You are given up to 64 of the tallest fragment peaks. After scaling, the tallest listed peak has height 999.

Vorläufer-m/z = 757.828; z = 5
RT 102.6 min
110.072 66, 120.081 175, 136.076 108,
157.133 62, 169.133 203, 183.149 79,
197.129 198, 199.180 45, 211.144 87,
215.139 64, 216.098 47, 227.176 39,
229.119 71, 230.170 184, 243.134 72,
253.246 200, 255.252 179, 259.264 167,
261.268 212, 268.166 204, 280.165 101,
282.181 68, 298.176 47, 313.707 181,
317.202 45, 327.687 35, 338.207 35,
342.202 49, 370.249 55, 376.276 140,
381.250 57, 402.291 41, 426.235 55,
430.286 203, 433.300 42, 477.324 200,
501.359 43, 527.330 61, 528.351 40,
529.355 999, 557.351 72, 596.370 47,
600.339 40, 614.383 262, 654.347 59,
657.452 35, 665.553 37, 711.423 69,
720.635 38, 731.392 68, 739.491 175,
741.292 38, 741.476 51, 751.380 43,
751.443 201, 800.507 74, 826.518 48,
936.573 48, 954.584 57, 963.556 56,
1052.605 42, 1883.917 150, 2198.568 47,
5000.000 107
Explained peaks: 376.276 y1, 477.324 y2, 614.383 y3, 751.443 y4, 1052.605 y7, 600.339 y8^2, 731.392 y10^2, 1883.917 y14, 317.202 b1, 430.286 b2, 529.355 b3, 739.491 b5, 826.518 b6, 954.584 b7, 596.370 y3-18, 936.573 b7-18, 402.291 a2, 501.359 a3, 169.133 internal VP-28, 183.149 internal PL-28, 197.129 internal VP, 199.180 internal LL-28, 211.144 internal PL, 215.139 internal EL-28, 216.098 internal SQ, 227.176 internal LL, 229.119 internal VE, 243.134 internal EL, 268.166 internal PVA, 280.165 internal PLS-18, 298.176 internal PLS, 342.202 internal VEL, 381.250 internal LPVA, 426.235 internal PLSQ, 654.347 internal PLSQVE, 110.072 imm(H), 120.081 imm(F), 136.076 imm(Y), 230.170 cleaved tag
Rank 1: [TMT6plex]-SLVPLSQVELLLPVAIGDYSDFFTSLHHTK[TMT6plex] [fairly confident, 90%]
Modified residues: a TMT 6/10/11-plex tag on the N-terminus and a TMT 6/10/11-plex tag on K30
Bonds covered: 14 of 29
Source protein: Fumarylacetoacetase (KIW84_014811, A0A9D5BNZ5)
Protein positions: 111-140
Species: Pisum sativum
Neutral mass: 3784.104 Da
Order taken from the database: P4-L5, V8-I16, G17-S20, D21-F22, T24-L26

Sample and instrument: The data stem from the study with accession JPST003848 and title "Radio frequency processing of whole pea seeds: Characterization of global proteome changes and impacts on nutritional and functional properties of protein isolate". Organism: Lathyrus oleraceus subsp. oleraceus. Digestion was done with trypsin. Mass spectrometer: Q Exactive.